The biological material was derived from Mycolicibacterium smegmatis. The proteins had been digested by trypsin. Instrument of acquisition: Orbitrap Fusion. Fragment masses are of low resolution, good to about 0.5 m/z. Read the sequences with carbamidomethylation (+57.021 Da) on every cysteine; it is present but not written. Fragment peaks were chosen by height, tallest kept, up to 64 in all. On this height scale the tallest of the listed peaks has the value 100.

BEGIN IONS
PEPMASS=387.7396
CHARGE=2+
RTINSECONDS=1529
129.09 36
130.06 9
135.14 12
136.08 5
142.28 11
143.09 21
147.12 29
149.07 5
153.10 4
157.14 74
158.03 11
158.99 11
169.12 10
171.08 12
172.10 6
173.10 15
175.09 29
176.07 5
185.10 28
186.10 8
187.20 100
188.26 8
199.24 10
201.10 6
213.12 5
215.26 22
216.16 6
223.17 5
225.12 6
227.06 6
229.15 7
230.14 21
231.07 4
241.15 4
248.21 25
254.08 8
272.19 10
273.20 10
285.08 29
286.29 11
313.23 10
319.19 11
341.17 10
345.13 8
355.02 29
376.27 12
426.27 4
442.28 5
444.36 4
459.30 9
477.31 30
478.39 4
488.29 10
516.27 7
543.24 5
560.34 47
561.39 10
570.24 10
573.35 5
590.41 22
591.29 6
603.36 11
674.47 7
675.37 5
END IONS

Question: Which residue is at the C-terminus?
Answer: That is lysine (K).

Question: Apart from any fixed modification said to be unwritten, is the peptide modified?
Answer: No, nothing to report.

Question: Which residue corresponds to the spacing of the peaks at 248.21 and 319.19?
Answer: The peaks are 70.98 apart, matching alanine (A) with residue mass 71.04.

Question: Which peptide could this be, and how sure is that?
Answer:
#1 ALITGATK (99%)

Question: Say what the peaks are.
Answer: 129.09: y(1)-H2O, 147.12: y(1), 157.14: a(2), 185.10: b(2), 230.14: y(2)-H2O or y(5)-H2O 2+, 248.21: y(2), 319.19: y(3), 376.27: y(4), 459.30: y(5)-H2O, 477.31: y(5), 478.39: y(5) isotope, 573.35: y(6)-NH3, 590.41: y(6), 591.29: y(6) isotope